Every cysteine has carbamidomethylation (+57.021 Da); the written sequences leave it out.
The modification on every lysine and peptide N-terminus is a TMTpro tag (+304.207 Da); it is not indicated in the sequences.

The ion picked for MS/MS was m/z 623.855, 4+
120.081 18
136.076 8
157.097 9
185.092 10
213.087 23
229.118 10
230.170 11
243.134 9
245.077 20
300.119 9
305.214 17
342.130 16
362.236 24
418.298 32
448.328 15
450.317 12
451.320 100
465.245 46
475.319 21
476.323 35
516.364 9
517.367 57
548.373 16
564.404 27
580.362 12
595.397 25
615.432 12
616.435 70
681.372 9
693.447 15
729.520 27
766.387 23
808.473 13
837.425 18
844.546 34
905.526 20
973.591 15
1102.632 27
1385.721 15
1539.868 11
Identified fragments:
157.10  int(GV)
185.09  int(SP)
213.09  int(PD)
229.12  int(LD)
243.13  int(EL)
245.08  int(DE)
300.12  int(SPD)
305.21  tag ion
342.13  int(PDE)
418.30  b1
451.32  y1
517.37  b2
564.40  y2
616.44  b3
693.45  y3
729.52  b4
808.47  y4
844.55  b5
905.53  y5
973.59  b6
1102.63  b7
Best candidate: LVVLDEELEGVSPDELK
Certainty: 0.99
Formula: C99[13C]14H188N20[15N]4O37
Intensity explained: 62%
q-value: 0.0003
Taxon: Rattus norvegicus
Observed mass: 2491.391 Da

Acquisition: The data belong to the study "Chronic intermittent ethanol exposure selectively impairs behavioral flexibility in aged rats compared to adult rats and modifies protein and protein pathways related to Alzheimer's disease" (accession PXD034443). Organism: Rattus norvegicus. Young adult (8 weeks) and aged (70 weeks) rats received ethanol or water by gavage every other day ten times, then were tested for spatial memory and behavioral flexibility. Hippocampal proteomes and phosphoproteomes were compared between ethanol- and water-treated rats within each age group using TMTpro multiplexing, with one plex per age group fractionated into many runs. Experimental condition: material: hippocampus; time: aged (70 weeks old at start); tmt mix: ethanol gavage and water gavage rats; fraction: 18. The proteins underwent trypsin digestion. Spectrometer: Q Exactive HF.